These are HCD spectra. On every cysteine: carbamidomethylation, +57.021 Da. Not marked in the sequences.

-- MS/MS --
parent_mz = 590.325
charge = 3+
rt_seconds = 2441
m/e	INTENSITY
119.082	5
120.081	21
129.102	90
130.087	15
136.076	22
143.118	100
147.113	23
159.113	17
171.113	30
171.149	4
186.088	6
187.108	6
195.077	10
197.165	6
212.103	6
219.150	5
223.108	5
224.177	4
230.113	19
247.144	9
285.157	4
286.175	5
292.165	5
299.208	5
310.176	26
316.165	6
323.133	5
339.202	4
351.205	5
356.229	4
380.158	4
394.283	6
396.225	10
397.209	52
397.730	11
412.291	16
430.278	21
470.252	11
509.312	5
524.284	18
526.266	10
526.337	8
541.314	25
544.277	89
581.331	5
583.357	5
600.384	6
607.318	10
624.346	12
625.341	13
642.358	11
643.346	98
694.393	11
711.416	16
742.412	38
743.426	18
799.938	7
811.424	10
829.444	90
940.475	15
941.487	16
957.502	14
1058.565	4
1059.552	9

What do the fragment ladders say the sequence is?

The 3+ precursor ion, m/z 590.325, has neutral mass 1767.953 Da.

From a start of water plus a proton (19.018), the y ions read from the C-terminal end:
y1 147.113: +128.095 = K
y2 310.176: +163.063 = Y
y3 397.209: +87.033 = S
y4 544.277: +147.068 = F
y5 643.346: +99.069 = V
y6 742.412: +99.066 = V
y7 829.444: +87.032 = S
y8 957.502: +128.058 = Q
Going from the last y ion to the whole peptide (MH+): 811.46 = unidentified residues

Beginning at a proton (1.007), read the b ions from the N-terminus:
b2 171.113: +170.106 = a gap consistent with A + V, or G + L/I
b3 299.208: +128.095 = K
b4 412.291: +113.083 = L/I
b5 526.337: +114.046 = N
b6 583.357: +57.020 = G
b7 711.416: +128.059 = Q

From b 711.416, y 957.502 and the neutral mass: 101.05 = T

These singly charged ions give only part of the sequence: [gap 170.106]KLNGQTQSVVFSYK. L = Leu or Ile.

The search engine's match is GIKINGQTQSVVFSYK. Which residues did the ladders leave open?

GI weighs 170.106, for the gap of 170.106.
Total: 1767.952 Da calculated, 1767.953 Da from the precursor.

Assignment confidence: 99%
Marked peaks: 120.081: Imm-F, 129.102: y1-H2O, 130.087: y1-NH3, 136.076: Imm-Y, 143.118: a2, 147.113: y1, 159.113: internal SV-CO, 171.113: b2, 186.088: internal GQ, 187.108: internal SV, 212.103: internal QT-H2O, 219.150: internal VF-CO, 230.113: internal QT, 247.144: internal VF, 285.157: internal ING, 286.175: internal SVV, 292.165: y2-H2O, 299.208: b3, 310.176: y2, 356.229: internal KIN, 394.283: b4-H2O, 397.209: y3, 397.730: b8-H2O^2, 412.291: b4, 470.252: y8-H2O^2, 509.312: b5-NH3, 526.266: y4-H2O, 526.337: b5, 544.277: y4, 583.357: b6, 625.341: y5-H2O, 643.346: y5, 694.393: b7-NH3, 711.416: b7, 742.412: y6, 799.938: y14^2, 829.444: y7, 940.475: y8-NH3, 957.502: y8